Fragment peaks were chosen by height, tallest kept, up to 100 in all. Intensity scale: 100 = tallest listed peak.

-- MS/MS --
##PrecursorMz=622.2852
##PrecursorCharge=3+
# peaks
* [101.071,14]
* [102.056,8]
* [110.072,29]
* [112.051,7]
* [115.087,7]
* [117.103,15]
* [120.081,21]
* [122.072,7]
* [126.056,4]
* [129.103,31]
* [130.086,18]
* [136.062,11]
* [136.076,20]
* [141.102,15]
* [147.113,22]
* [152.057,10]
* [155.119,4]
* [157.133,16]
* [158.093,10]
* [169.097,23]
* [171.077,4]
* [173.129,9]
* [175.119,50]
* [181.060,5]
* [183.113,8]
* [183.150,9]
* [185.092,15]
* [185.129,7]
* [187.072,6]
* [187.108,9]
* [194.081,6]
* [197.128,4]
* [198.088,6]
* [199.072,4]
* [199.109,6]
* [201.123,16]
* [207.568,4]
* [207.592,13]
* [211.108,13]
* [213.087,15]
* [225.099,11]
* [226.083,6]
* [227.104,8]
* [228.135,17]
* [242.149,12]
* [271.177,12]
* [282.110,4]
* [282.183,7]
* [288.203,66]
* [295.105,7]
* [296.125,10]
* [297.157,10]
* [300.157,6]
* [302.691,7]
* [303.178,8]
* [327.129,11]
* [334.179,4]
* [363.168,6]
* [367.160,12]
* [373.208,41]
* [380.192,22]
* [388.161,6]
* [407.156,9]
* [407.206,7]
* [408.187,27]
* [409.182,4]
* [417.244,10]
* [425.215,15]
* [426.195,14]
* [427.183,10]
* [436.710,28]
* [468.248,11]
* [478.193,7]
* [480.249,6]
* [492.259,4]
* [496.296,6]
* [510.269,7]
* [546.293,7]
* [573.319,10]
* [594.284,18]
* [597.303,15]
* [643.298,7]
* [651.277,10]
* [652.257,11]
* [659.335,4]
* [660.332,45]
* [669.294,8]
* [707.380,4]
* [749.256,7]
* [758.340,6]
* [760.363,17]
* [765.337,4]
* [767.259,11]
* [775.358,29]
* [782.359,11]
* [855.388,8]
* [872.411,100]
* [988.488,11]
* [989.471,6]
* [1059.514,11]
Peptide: QNS[+79.9663]IEDLIPDNEELR
Chance of being right: 0.99
Modifications: phosphorylation on S3
Elemental formula: C74H122N21O33P
Theoretical neutral mass: 1863.8252 Da
Matched intensity: 34%
Backbone bonds with an ion: 8 of 14
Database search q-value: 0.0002
Source protein: DUF887 domain-containing protein (NCU02977, F5HFU8)
Position in protein: 345-359
Taxon: Neurospora crassa
Precursor neutral mass: 1863.834 Da
Interpreted peaks:
175.119 → y1
288.203 → y2
417.244 → y3
546.293 → y4
660.332 → y5
775.358 → y6
872.411 → y7
436.710 → y7^2+
767.259 → b6
158.093 → y1-17
271.177 → y2-17
855.388 → y7-17
225.099 → b2-18
226.083 → b2-17
425.215 → b4-98
749.256 → b6-18
101.071 → a1
327.129 → internal-PDN
102.056 → imm E

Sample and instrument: The sample was sourced from Neurospora crassa. Experimental condition: strain: FGSC 2489; genotype: wild type; medium: Vogel's salts, pre-grown on 2% sucrose; treatment: D-galacturonic acid + L-rhamnose; dose: 1 mM each; time: 2 minute; extract: IMAC phosphopeptide enrichment. Digest: trypsin. Note that the instrument was Q Exactive.